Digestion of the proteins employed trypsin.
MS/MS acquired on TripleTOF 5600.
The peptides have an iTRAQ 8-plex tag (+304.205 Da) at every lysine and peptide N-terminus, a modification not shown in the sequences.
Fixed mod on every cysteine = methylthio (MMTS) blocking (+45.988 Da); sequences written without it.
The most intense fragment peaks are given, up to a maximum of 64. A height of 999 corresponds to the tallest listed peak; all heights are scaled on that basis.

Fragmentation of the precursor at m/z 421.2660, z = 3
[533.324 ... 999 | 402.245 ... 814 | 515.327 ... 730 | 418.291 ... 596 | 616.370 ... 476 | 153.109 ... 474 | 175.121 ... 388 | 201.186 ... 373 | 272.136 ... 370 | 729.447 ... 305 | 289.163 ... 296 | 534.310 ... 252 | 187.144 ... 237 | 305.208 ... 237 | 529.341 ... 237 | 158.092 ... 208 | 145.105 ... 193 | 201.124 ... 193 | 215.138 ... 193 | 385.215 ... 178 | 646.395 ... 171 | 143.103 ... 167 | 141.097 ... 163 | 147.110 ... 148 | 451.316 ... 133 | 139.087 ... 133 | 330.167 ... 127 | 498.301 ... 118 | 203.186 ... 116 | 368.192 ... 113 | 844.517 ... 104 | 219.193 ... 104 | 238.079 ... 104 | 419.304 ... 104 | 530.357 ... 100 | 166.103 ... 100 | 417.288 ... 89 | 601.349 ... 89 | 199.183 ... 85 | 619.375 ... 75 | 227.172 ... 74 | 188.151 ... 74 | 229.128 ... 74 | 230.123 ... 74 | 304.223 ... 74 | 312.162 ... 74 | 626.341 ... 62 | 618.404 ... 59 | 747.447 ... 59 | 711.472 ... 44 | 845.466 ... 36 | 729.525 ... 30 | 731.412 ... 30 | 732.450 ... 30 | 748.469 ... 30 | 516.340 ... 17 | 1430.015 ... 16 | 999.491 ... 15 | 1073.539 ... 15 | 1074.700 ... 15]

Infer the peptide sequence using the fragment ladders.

With a charge of 3+, the precursor at m/z 421.2660 amounts to 1260.776 Da as a neutral molecule.

In the y series, reading runs from the C-terminus and begins at water plus a proton (19.018):
y1 175.121: +156.103 = R
y2 289.163: +114.042 = N
y3 402.245: +113.082 = L/I
y4 515.327: +113.082 = L/I
y5 616.370: +101.043 = T
y6 729.447: +113.077 = L/I
Gap from the last y ion to MH+: 532.34 = a stretch that the mass alone does not identify

b series read N-terminus first; origin at a proton (1.007):
b1 418.291: +417.284 = L/I with the terminal +304.21
b2 533.324: +115.033 = D
b3 646.395: +113.071 = L/I
b4 747.447: +101.052 = T

IDLTLLNR is the matched peptide, and its calculated mass is 1260.771 Da. Caveat: nothing in these steps tells L from I.

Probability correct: 99%
Ion assignments: 158.092 = y1-NH3 | 175.121 = y1 | 187.144 = int. LT-CO | 215.138 = int. LT | 227.172 = int. LL | 272.136 = y2-NH3 | 289.163 = y2 | 330.167 = int. DLT | 385.215 = y3-NH3 | 402.245 = y3 | 418.291 = b1 | 498.301 = y4-NH3 | 515.327 = y4 | 533.324 = b2 | 616.370 = y5 | 618.404 = a3 | 646.395 = b3 | 729.447 = y6 | 747.447 = b4